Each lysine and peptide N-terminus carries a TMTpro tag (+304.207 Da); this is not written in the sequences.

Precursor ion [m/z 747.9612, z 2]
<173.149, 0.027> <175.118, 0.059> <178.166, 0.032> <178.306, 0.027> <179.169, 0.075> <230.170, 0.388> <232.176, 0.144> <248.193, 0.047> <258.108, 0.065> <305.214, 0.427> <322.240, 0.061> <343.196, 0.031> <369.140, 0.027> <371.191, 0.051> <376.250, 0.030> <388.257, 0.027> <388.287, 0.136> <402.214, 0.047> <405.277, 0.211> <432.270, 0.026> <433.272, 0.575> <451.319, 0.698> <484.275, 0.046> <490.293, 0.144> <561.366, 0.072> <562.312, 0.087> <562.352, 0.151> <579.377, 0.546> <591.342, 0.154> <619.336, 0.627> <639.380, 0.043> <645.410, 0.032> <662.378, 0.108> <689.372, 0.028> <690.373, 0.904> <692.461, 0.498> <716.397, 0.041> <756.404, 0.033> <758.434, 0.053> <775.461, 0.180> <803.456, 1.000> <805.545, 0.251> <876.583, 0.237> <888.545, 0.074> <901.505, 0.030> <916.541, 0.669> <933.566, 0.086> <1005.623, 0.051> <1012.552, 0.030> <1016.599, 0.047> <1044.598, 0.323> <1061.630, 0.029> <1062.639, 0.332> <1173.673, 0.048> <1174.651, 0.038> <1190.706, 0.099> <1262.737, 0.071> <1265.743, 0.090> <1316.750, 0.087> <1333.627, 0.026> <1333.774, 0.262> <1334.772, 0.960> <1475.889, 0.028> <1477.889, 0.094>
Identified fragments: b5 = 803.456 | b4 = 690.373 | y1 = 451.319 | b6 = 916.541 | b3 = 619.336 | b1 = 433.272 | y2 = 579.377 | y3 = 692.461 | tag ion = 305.214 | y7 = 1062.639 | b7 = 1044.598 | y4 = 805.545 | y5 = 876.583 | a1 = 405.277 | a5 = 775.461 | a3 = 591.342 | y2-NH3 = 562.352 | b2 = 490.293 | a4 = 662.378 | a6 = 888.545 | y2-H2O = 561.366 | internal GEA = 258.108 | y6 = 1005.623 | internal GEAL = 371.191 | a7 = 1016.599
Matches:
* QGEALLQK - confident
Mods: only the fixed ones
Calculated mass: 1493.9063 Da
Share of listed intensity explained: 70%
Bond coverage: 7 of 7
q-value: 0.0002
Taxon: Mus musculus
Residues the ladder does not order: none

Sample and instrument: Organism: Mus musculus. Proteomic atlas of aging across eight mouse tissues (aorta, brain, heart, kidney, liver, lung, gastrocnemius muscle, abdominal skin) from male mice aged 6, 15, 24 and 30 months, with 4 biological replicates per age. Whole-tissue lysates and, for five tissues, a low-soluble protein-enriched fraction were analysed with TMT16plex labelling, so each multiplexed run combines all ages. Sample conditions: strain: C57BL/6J; genotype: wild type; mixed in run: ages 6, 15, 24 and 30 months. Peptides were produced with trypsin as the protease. Spectra were acquired on Orbitrap Fusion Lumos.